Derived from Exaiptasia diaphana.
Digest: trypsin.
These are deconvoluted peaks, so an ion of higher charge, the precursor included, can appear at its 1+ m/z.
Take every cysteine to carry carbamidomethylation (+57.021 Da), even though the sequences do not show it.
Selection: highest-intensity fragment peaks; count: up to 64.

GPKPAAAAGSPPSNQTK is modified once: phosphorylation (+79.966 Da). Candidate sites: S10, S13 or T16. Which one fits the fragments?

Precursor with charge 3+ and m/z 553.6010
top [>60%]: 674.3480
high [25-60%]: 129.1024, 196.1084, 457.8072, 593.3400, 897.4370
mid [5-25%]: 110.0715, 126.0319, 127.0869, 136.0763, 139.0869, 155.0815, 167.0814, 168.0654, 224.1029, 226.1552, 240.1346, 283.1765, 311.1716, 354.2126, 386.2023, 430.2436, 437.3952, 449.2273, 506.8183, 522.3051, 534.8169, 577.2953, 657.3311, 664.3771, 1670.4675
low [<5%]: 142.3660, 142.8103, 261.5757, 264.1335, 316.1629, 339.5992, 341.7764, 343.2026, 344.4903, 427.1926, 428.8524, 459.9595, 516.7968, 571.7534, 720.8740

The site that agrees with y7++ at 386.2023, y5+ at 577.2953 and y6+ at 674.3480 is S10 and not S13. The evidence from y7++ at 386.2023, y5+ at 577.2953 and y6+ at 674.3480 fits S10 and not T16. The modification lies on S10, hence GPKPAAAAGS(ph)PPSNQTK.

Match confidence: almost certain
What each peak is:
y5+ 577.2953
y6+ 674.3480
y7++ 386.2023
b2+ 155.0815
b3+ 283.1765
b6+ 522.3051
b7+ 593.3400
b8+ 664.3771
y1-H2O+ 129.1024
y9-H3PO4+ 897.4370
y9-H3PO4++ 449.2273
a2+ 127.0869
internal-PK 226.1552
internal-PAA 240.1346
internal-PAAA 311.1716
internal-PSNQ 427.1926